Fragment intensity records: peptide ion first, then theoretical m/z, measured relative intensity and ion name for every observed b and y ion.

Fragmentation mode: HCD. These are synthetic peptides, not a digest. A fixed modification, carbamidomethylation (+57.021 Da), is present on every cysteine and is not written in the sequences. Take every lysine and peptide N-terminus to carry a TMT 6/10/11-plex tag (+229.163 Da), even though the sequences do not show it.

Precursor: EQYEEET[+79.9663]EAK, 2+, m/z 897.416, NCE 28
359.213 | 46% "b1"
376.276 | 77% "y1"
447.313 | 80% "y2"
487.271 | 37% "b2"
576.355 | 100% "y3"
650.335 | 34% "b3"
779.377 | 53% "b4"
908.420 | 41% "b5"
1037.463 | 28% "b6"
1418.556 | 25% "b9"

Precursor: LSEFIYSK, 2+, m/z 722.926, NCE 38
343.254 | 100% "b1"
376.276 | 60% "y1"
430.286 | 43% "b2"
463.308 | 82% "y2"
559.329 | 90% "b3"
626.371 | 98% "y3"
706.397 | 96% "b4"
739.455 | 40% "y4"
819.481 | 58% "b5"
886.524 | 31% "y5"
982.545 | 26% "b6"
1015.566 | 11% "y6"
1069.577 | 9% "b7"
1102.598 | 43% "y7"

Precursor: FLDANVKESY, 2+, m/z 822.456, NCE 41
182.081 | 1% "y1"
377.239 | 56% "b1"
490.323 | 22% "b2"
605.350 | 100% "b3"
623.882 | 9% "b7++"
676.387 | 29% "b4"
688.403 | 7% "b8++"
731.919 | 2% "b9++"
755.414 | 28% "y4"
790.430 | 71% "b5"
854.482 | 11% "y5"
889.498 | 25% "b6"
968.525 | 8% "y6"
1039.562 | 19% "y7"
1154.589 | 9% "y8"
1267.673 | 10% "y9"

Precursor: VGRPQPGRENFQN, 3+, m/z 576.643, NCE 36
133.061 | 69% "y1"
271.684 | 100% "b3++"
320.211 | 23% "b4++"
329.239 | 26% "b1"
384.240 | 49% "b5++"
386.260 | 14% "b2"
461.277 | 17% "b7++"
603.849 | 20% "b9++"
639.414 | 17% "b4"
700.345 | 29% "y12++"
734.405 | 29% "b11++"
798.434 | 14% "b12++"
961.449 | 49% "y8"
1186.560 | 20% "y10"

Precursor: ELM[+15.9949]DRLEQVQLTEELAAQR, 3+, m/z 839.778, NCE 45
175.119 | 100% "y1"
303.178 | 14% "y2"
359.213 | 77% "b1"
374.215 | 20% "y3"
445.252 | 23% "y4"
445.734 | 1% "b5++"
472.297 | 38% "b2"
502.276 | 1% "b6++"
558.336 | 47% "y5"
566.797 | 6% "b7++"
619.332 | 8% "b3"
630.826 | 11% "b8++"
680.361 | 6% "b9++"
687.378 | 48% "y6"
693.373 | 2% "y12++"
734.359 | 5% "b4"
744.390 | 11% "b10++"
800.932 | 2% "b11++"
816.421 | 21% "y7"
851.456 | 3% "b12++"
892.487 | 16% "y15++"
915.977 | 2% "b13++"
917.469 | 40% "y8"
950.000 | 4% "y16++"
980.498 | 2% "b14++"
1030.553 | 30% "y9"
1132.587 | 1% "b7"
1158.611 | 24% "y10"
1257.680 | 14% "y11"
1385.738 | 11% "y12"
1514.781 | 6% "y13"
1627.865 | 5% "y14"

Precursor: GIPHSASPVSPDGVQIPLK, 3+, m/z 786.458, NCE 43
287.192 | 14% "b1"
293.710 | 3% "y3++"
317.697 | 21% "b4++"
361.213 | 23% "b5++"
376.276 | 57% "y1"
396.732 | 7% "b6++"
400.276 | 61% "b2"
440.248 | 22% "b7++"
488.774 | 5% "b8++"
489.360 | 17% "y2"
497.328 | 6% "b3"
538.309 | 5% "b9++"
581.825 | 3% "b10++"
586.413 | 100% "y3"
634.387 | 14% "b4"
699.497 | 11% "y4"
716.375 | 5% "b13++"
721.419 | 11% "b5"
792.457 | 10% "b6"
827.555 | 3% "y5"
879.489 | 12% "b7"
1075.610 | 3% "b9"
1162.642 | 2% "b10"
1195.725 | 1% "y9"

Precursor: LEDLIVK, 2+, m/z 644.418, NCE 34
343.254 | 23% "b1"
376.276 | 53% "y1"
472.297 | 27% "b2"
473.295 | 4% "y6++"
475.344 | 31% "y2"
587.324 | 100% "b3"
588.428 | 21% "y3"
700.408 | 22% "b4"
701.512 | 69% "y4"
813.492 | 19% "b5"
816.539 | 19% "y5"
912.560 | 12% "b6"
945.582 | 14% "y6"